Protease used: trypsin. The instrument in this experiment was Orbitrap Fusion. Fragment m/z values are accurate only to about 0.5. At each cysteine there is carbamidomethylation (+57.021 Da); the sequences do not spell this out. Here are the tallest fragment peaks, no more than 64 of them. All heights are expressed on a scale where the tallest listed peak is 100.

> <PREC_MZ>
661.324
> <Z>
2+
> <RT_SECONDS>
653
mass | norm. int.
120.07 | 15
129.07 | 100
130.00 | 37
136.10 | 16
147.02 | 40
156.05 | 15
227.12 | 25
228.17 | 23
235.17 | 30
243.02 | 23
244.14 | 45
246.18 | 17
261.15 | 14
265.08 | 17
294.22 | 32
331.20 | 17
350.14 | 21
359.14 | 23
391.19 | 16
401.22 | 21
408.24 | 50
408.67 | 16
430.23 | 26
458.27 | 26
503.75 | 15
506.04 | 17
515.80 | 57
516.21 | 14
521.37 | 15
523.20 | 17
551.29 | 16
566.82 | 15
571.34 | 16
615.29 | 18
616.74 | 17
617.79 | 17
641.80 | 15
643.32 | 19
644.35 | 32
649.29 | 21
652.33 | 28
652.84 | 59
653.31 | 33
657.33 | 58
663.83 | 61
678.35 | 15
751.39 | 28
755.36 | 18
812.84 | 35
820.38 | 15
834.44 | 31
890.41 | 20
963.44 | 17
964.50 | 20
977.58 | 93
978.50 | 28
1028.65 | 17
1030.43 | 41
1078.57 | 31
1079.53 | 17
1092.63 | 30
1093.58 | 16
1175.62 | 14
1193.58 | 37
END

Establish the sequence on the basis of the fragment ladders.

The neutral mass calculated from the precursor m/z 661.324 and charge 2+ is 1320.633 Da.

From a start of water plus a proton (19.018), the y ions read from the C-terminal end:
y1 147.02: +128.00 = K/Q
y2 294.22: +147.20 = F
y3 408.24: +114.02 = N
y4 521.37: +113.13 = L/I
y5 649.29: +127.92 = K/Q
y 963.44: +314.15 = a gap that may be K/Q + W (this step gives no order)
y 1078.57: +115.13 = D
y 1193.58: +115.01 = D
The last y ion falls 128.06 short of MH+, which corresponds to K/Q

b series read N-terminus first; origin at a proton (1.007):
b2 244.14: +243.13 = a gap that may be D + K/Q, or E + N, or G + W, or R + S (this step gives no order)
b3 359.14: +115.00 = D
b4 430.23: +71.09 = A
b 1175.62: +745.39 = an unread stretch
Spacing between the final b ion and MH+ minus water: 128.01 = K/Q

The complement of y 649.29 lies 243.13 from b 430.23: a gap that may be D + K/Q, or E + N, or G + W, or R + S (this step gives no order)

From these steps alone: (K/Q)DDA[243.13 Da](K/Q)LNF(K/Q). L stands for leucine or isoleucine, which have the same mass.

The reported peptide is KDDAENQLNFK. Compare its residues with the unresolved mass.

Gap 243.13 -> EN (243.086)
Peptide mass: 1320.631 Da (calculated).

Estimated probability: 0.99
Fragment assignments:
- y1, 147.02
- y2, 294.22
- y3, 408.24
- y4, 521.37
- y5, 649.29
- y8, 963.44
- y9, 1078.57
- y10, 1193.58
- b2, 244.14
- b3, 359.14
- b4, 430.23
- b7(2+), 401.22
- b10, 1175.62
- y1-H2O, 129.07
- y3-NH3, 391.19
- b2-NH3, 227.12
- a3, 331.20
- p-H2O(2+), 652.33
- immonium F, 120.07
- y9+i, 1079.53